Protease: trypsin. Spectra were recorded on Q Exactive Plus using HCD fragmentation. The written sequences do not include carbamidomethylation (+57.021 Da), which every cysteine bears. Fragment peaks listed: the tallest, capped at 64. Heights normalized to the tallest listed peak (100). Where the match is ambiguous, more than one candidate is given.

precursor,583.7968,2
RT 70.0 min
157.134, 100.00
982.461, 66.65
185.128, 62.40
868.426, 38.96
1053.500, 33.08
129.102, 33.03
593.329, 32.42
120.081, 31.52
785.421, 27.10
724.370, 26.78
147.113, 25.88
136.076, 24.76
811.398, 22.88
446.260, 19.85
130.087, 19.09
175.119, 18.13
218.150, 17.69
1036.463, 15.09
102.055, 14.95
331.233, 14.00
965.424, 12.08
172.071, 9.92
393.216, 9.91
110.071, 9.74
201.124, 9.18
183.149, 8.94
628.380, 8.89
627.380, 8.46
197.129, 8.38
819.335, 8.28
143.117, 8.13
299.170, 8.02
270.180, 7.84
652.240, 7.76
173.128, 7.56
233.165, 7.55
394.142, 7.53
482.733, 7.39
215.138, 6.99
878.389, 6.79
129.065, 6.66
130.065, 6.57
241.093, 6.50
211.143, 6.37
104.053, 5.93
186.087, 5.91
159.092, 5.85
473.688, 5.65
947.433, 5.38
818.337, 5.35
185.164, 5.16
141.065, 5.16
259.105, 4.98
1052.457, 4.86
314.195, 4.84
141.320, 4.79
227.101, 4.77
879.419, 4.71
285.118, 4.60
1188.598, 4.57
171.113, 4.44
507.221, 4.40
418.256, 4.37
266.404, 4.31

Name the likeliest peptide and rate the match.
  LANGSMFDIAK [very strong, 99%]

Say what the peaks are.
147.113: y1
218.150: y2
331.233: y3
446.260: y4
593.329: y5
724.370: y6
811.398: y7
868.426: y8
982.461: y9
1053.500: y10
185.128: b2
299.170: b3
129.102: y1-H2O
130.087: y1-NH3
201.124: y2-NH3
482.733: y9-H2O^2+
1036.463: y10-NH3
819.335: b8-NH3
157.134: a2
172.071: int(NG)
186.087: int(AN)
241.093: int(NGS-H2O)
259.105: int(NGS)
394.142: int(MFD)
104.053: immonium M
120.081: immonium F

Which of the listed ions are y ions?
y1, y2, y3, y4, y5, y6, y7, y8, y9 and y10.

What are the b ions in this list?
b2 and b3.

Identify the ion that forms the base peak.
The ion a2 accounts for m/z 157.134: the first 2 residues (LA), charge 1+, minus CO.